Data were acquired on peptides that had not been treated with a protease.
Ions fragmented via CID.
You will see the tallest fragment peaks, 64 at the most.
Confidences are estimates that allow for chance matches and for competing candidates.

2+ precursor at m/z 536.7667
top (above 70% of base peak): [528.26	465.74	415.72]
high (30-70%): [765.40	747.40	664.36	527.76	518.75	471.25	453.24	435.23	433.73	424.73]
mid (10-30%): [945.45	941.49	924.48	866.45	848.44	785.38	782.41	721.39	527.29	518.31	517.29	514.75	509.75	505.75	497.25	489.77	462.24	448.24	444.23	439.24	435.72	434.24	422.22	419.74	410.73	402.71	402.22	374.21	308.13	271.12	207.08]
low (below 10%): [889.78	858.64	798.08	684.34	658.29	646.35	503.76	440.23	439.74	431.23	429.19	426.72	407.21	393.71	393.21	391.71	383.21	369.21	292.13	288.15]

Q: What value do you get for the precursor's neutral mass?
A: Multiplying (m/z − 1.00728) by 2 gives a neutral mass of 1071.519 Da.

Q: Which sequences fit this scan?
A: MRKTFTTGM (99%)

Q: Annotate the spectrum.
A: 207.08 [y2]; 271.12 [b2-NH3]; 288.15 [b2]; 308.13 [y3]; 374.21 [b6-H2O²⁺]; 383.21 [b6²⁺]; 424.73 [b7-H2O²⁺]; 433.73 [b7²⁺]; 453.24 [b8-H2O²⁺]; 462.24 [b8²⁺]; 471.25 [y8²⁺]; 517.29 [b4]; 527.76 [precursor-H2O²⁺]; 528.26 [precursor-NH3²⁺]; 646.35 [b5-H2O]; 664.36 [b5]; 747.40 [b6-H2O]; 765.40 [b6]; 785.38 [y7]; 848.44 [b7-H2O]; 866.45 [b7]; 924.48 [y8-NH3]; 941.49 [y8]

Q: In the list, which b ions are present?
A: b2, b4, b5, b6, b7 and b8.

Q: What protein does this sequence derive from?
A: Unconventional myosin-XVIIIa (MYO18A, Q92614), residues 1005 to 1013.

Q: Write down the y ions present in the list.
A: y2, y3, y7 and y8.